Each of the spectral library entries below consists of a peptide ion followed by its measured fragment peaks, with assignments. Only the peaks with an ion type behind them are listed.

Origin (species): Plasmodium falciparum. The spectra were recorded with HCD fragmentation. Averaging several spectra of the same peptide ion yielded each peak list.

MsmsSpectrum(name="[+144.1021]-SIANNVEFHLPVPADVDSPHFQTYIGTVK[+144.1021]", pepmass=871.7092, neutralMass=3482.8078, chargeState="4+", x=np.array([110.071, 136.076, 141.102, 145.108, 169.097, 235.119, 257.139, 284.124, 285.135, 291.215, 345.226, 388.266, 390.284, 398.218, 416.261, 491.331, 498.219, 530.306, 548.353, 569.794, 578.797, 585.252, 626.335, 635.339, 644.349, 661.437, 669.368, 717.899, 733.398, 743.417, 824.500, 868.460, 925.549, 991.531, 1001.512, 1010.020, 1019.527, 1108.074]), int=np.array([17, 10, 5, 8, 7, 5, 7, 12, 8, 38, 4, 4, 11, 4, 4, 6, 11, 9, 32, 4, 100, 5, 4, 33, 26, 13, 7, 4, 7, 17, 6, 4, 7, 3, 4, 24, 41, 3]), ion=["imm H", "imm Y", "internal-PA-CO", "tag ion", "internal-PA", "internal-PH", "internal-FH-CO", "internal-PAD", "internal-FH", "y1", "b2", "a3", "y2", "internal-FHL", "b3", "y3", "internal-PADVD", "b4", "y4", "b9-H2O^2+", "b9^2+", "internal-PADVDS", "b5-H2O", "b10^2+", "b5", "y5", "y10^2+", "y11^2+", "b12^2+", "b6", "y6", "y14^2+", "y7", "a8", "b8-H2O", "y17^2+", "b8", "y19^2+"])
Confidence: 0.99

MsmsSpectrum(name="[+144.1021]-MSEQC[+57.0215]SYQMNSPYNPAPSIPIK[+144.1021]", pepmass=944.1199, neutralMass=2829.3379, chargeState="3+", x=np.array([136.076, 141.102, 145.109, 157.097, 167.082, 169.098, 185.092, 202.083, 212.104, 233.129, 261.124, 276.151, 278.114, 280.166, 283.141, 291.215, 292.129, 298.176, 353.182, 375.167, 399.765, 404.300, 462.199, 466.267, 492.226, 501.353, 592.289, 614.437, 620.285, 752.320, 780.315, 798.523, 849.337, 867.347, 869.560, 966.614, 1002.417, 1012.401, 1030.411, 1158.470, 1289.509]), int=np.array([16, 3, 12, 4, 8, 5, 9, 4, 6, 12, 8, 3, 3, 7, 3, 45, 3, 4, 3, 16, 3, 8, 2, 2, 10, 100, 3, 6, 16, 3, 9, 28, 9, 11, 3, 11, 4, 8, 7, 12, 3]), ion=["imm Y", "internal-PA-CO", "tag ion", "internal-SP-CO", "internal-SP-H2O", "internal-PA", "internal-SP", "internal-NS", "internal-NP", "internal-PY-CO", "internal-PY", "b1", "internal-YN", "internal-PSI-H2O", "internal-NPA", "y1", "internal-YQ", "internal-PSI", "internal-PAPS", "internal-PYN", "y6^2+", "y2", "internal-NSPY", "internal-PAPSI", "b3", "y3", "a4", "y4", "b4", "a5", "b5", "y6", "b6-H2O", "b6", "y7", "y8", "a7", "b7-H2O", "b7", "b8", "b9"])
Confidence: 0.99

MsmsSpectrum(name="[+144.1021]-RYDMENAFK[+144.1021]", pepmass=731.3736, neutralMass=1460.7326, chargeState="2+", x=np.array([136.076, 145.108, 291.216, 438.285, 477.218, 509.323, 562.276, 579.303, 623.367, 722.368, 722.867, 752.411, 822.359, 839.386, 883.450, 936.402, 953.430, 998.477, 1007.439, 1143.538, 1161.540]), int=np.array([12, 35, 100, 15, 5, 5, 9, 18, 5, 3, 13, 2, 2, 4, 6, 2, 4, 2, 2, 5, 3]), ion=["imm Y", "tag ion", "y1", "y2", "b6^2+", "y3", "b3-NH3", "b3", "y4", "p-H2O^2+", "p-NH3^2+", "y5", "b5-NH3", "b5", "y6", "b6-NH3", "b6", "y7", "b7-NH3", "y8-H2O", "y8"])
Confidence: 0.99

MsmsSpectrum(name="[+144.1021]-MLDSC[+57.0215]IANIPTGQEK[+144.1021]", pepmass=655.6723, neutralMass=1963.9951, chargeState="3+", x=np.array([133.043, 145.109, 171.113, 181.098, 186.088, 199.108, 200.140, 228.135, 248.156, 276.151, 291.216, 299.172, 384.189, 389.236, 402.224, 402.249, 420.259, 504.263, 513.232, 531.292, 548.318, 573.285, 588.313, 591.295, 605.340, 688.378, 706.388, 723.332, 733.316, 751.326, 785.430, 803.441, 836.417, 864.411, 935.448, 1049.492]), int=np.array([7, 23, 14, 3, 14, 10, 8, 4, 4, 12, 55, 5, 5, 10, 26, 9, 23, 35, 4, 8, 4, 9, 3, 14, 31, 4, 26, 14, 15, 47, 8, 100, 4, 20, 19, 16]), ion=["imm C(cam)", "tag ion", "internal-PT-CO", "internal-PT-H2O", "internal-AN", "internal-PT", "internal-NI-CO", "internal-NI", "a1", "b1", "y1", "internal-IAN", "internal-PTGQ", "b2", "y6^2+", "y2-H2O", "y2", "b3", "internal-PTGQE", "y3-NH3", "y3", "b4-H2O", "y4-NH3", "b4", "y4", "y5-H2O", "y5", "a5", "b5-H2O", "b5", "y6-H2O", "y6", "a6", "b6", "b7", "b8"])
Confidence: 0.99

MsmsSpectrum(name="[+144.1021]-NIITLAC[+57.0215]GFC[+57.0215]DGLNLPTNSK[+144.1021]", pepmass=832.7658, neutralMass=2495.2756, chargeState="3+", x=np.array([133.043, 143.118, 145.108, 171.113, 197.129, 199.108, 200.140, 211.144, 215.139, 228.135, 259.152, 276.065, 285.156, 291.215, 333.087, 341.223, 344.242, 345.699, 365.128, 378.248, 402.244, 457.326, 475.263, 485.321, 492.291, 568.359, 586.370, 593.339, 672.382, 673.368, 681.443, 690.392, 699.454, 770.492, 786.450, 803.476, 900.492, 917.519, 930.522, 987.543]), int=np.array([13, 4, 15, 5, 6, 5, 7, 4, 4, 8, 17, 7, 10, 50, 13, 4, 7, 12, 7, 22, 4, 6, 4, 33, 20, 40, 22, 17, 7, 6, 23, 100, 18, 22, 7, 12, 5, 13, 5, 8]), ion=["imm C(cam)", "internal-GL-CO", "tag ion", "internal-GL", "internal-IT-H2O", "internal-PT", "internal-LN-CO", "internal-LP", "internal-IT", "internal-LN", "b1", "internal-C[+57.0215]D", "internal-GLN", "y1", "internal-C[+57.0215]DG", "internal-LNL", "a2", "y5^2+", "internal-C[+57.0215]GF", "y2", "y6^2+", "a3", "y3-NH3", "b3", "y3", "b4-H2O", "b4", "y4", "y5-H2O", "y5-NH3", "b5-H2O", "y5", "b5", "b6", "y6-NH3", "y6", "y7-NH3", "y7", "b7", "b8"])
Confidence: 0.99